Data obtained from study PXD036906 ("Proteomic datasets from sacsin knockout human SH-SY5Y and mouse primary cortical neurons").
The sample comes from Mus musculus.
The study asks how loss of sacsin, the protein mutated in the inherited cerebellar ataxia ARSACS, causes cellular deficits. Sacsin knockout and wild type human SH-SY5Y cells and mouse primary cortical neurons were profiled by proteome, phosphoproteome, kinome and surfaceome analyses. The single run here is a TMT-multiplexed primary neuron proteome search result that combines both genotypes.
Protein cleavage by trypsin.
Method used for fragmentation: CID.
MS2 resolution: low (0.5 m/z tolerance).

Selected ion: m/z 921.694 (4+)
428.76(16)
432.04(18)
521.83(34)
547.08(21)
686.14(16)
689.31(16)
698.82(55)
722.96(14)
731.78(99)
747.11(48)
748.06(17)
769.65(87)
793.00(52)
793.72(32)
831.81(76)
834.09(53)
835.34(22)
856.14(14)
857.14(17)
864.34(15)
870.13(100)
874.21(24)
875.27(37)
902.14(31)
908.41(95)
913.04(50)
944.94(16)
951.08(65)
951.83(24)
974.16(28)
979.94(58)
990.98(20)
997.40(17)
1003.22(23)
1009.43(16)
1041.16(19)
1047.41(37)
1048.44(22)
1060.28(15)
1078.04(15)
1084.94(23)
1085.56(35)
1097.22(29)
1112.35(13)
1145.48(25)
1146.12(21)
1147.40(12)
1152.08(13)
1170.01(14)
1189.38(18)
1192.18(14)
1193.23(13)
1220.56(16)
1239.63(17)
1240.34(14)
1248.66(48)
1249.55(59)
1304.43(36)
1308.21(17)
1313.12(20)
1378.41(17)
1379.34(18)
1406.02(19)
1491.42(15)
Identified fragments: b17(3+) (731.78); b24(3+) (979.94); b16(3+) (698.82); y8 (834.09); b19(3+) (793.00); y7 (747.11); y23(2+) (1248.66); b16(2+) (1047.41); y24(3+) (875.27); b21(2+) (1304.43); b17(2+) (1097.22); b6 (874.21); b27(3+) (1084.94); y5 (547.08); y25(2+) (1406.02); b19(2+) (1189.38); y13+i (1379.34); y4 (432.04); y13 (1378.41); y7+i (748.06); b4 (686.14); y16(2+) (864.34); y14 (1491.42); b7 or y10-NH3 (1060.28); y11 (1192.18); y11+i (1193.23); y20(2+) (1112.35)
Call: [TMT6plex]-QTLNSTWQGTDLMHNHVLADDDQSSLDSLGR
Chance of being right: 0.99
Mods: a TMT 6/10/11-plex tag on the N-terminus
Molecular formula: C151[13C]4H244N45[15N]O56S
Calculated mass: 3682.7485 Da
Matched intensity: 42%